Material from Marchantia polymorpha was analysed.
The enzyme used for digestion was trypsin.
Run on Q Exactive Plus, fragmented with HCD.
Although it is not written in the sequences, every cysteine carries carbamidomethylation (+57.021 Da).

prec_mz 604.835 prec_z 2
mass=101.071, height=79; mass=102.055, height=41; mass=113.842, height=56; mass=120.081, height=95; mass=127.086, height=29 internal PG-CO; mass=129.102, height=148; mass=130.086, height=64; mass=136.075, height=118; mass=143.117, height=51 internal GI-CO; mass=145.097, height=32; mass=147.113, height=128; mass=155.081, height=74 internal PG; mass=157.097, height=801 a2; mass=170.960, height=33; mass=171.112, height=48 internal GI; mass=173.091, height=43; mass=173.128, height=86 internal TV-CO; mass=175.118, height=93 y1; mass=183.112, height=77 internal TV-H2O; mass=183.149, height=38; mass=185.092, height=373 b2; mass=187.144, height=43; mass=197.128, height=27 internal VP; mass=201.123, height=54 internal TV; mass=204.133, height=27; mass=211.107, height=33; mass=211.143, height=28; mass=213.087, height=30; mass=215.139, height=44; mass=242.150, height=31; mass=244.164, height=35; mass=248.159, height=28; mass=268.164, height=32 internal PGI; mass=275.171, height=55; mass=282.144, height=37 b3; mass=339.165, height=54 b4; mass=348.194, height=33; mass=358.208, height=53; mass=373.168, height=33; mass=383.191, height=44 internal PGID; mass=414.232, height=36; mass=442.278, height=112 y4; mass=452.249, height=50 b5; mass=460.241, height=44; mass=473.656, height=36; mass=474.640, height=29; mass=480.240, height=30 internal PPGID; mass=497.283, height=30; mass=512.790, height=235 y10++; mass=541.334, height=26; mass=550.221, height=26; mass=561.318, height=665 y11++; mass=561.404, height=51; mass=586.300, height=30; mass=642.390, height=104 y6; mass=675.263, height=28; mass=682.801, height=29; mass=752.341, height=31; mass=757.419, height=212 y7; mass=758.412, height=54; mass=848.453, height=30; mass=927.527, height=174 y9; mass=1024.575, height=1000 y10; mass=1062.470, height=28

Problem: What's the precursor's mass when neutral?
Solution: The expression (m/z − 1.00728) × 2 evaluates to 1207.655 Da.

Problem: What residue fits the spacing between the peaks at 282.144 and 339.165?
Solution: Gap: 57.021 | Match: glycine (G) | Residue mass: 57.021

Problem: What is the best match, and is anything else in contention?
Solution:
* SPPGIDTVPAVR: 99%

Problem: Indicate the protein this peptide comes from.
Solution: Isopentenyl phosphate kinase (MARPO_0180s0007, A0A2R6W205), residues 2 to 13.

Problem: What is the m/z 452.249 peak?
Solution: m/z 452.249 corresponds to b5, i.e. the first 5 residues (SPPGI), charge 1+.

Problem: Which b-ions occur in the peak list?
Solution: b2, b3, b4 and b5.